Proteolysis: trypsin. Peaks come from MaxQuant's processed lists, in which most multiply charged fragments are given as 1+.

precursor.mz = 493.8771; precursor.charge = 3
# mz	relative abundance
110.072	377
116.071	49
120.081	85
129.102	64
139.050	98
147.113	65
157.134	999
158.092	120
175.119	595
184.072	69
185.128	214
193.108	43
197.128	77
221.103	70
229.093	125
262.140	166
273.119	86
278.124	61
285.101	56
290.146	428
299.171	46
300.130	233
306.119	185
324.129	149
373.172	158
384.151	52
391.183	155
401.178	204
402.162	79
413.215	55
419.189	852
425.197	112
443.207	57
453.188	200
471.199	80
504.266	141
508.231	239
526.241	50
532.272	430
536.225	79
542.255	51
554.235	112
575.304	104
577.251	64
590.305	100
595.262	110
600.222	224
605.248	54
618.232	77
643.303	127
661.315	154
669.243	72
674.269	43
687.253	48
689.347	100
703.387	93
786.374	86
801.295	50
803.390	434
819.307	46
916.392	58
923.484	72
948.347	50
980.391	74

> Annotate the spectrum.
[(175.12, "y1 +R"), (290.15, "y2 +D"), (419.19, "y3 +E"), (532.27, "y4 +I"), (661.32, "y5 +E"), (324.13, "b3 +EGH"), (471.20, "b4 +F"), (618.23, "b5 +M[Oxidation]"), (819.31, "b7 +SN"), (948.35, "b8 +E"), (158.09, "y1-NH3"), (273.12, "y2-NH3"), (401.18, "y3-H2O"), (402.16, "y3-NH3"), (643.30, "y5-H2O"), (306.12, "b3-H2O"), (453.19, "b4-H2O"), (554.24, "b5-CH4SO"), (600.22, "b5-H2O"), (687.25, "b6-H2O"), (801.30, "b7-H2O"), (443.21, "a4"), (110.07, "imm H"), (120.08, "imm F")]

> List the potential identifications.
EGHFM[Oxidation]SNEIEDR
Confidence: 0.99

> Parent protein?
Spectrin beta chain, non-erythrocytic 1 (LOC118278469, A0A9R0E5Y1, Spodoptera frugiperda), residues 3503 to 3514 (not unique: other genes encoding it, 2).

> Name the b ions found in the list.
b3, b4, b5, b7 and b8.